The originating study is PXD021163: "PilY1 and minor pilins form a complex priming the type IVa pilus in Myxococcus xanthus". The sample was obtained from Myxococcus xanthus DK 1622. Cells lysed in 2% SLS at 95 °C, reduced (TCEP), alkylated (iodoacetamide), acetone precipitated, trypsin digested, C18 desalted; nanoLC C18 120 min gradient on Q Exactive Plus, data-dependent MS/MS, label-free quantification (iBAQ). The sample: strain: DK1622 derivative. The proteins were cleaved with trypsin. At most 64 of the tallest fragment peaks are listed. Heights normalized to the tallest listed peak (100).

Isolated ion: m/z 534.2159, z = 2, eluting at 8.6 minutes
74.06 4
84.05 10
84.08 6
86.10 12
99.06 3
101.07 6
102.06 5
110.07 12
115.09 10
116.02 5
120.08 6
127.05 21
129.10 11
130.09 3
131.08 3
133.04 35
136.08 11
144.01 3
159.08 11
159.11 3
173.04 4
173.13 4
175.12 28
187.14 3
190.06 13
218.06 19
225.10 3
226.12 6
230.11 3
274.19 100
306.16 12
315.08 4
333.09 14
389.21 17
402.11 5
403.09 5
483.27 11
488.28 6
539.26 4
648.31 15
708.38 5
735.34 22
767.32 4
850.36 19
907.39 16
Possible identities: {"C(cam)GDSC(cam)VDVR": 0.99}
PTMs: carbamidomethylation on C1 and carbamidomethylation on C5
Theoretical neutral mass: 1066.4172 Da
Cleavages seen: 8 of 8
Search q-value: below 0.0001
Organism: Myxococcus xanthus
Order not shown by the fragments: none
Matched peaks: y1 (175.12), y2 (274.19), y3 (389.21), y4 (488.28), y5 (648.31), y6 (735.34), y7 (850.36), y8 (907.39), b2 (218.06), b3 (333.09), b3-H2O (315.08), b4-H2O (402.11), a1 (133.04), a2 (190.06)